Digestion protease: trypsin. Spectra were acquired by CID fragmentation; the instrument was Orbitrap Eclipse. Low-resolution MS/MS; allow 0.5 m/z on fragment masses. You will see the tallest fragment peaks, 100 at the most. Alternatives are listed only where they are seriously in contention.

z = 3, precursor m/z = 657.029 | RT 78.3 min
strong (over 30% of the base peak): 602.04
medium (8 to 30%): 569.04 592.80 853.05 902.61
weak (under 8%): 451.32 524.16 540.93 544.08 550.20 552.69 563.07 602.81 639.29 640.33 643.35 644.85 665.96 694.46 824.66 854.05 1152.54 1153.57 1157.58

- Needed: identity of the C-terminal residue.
  F, that is, phenylalanine.

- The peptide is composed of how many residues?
  Residues: 12.

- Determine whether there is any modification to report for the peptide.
  Yes, it carries a TMTpro tag on the N-terminus and a TMTpro tag on K1.

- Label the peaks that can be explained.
  639.29,y6+
665.96,b6++
694.46,b7++
824.66,b9++
853.05,b10++
902.61,b11++

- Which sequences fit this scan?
  (tmtpro)-K(tmtpro)FYGPEGPYGVF
Certainty: 0.99

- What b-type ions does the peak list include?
  b6, b7, b9, b10 and b11.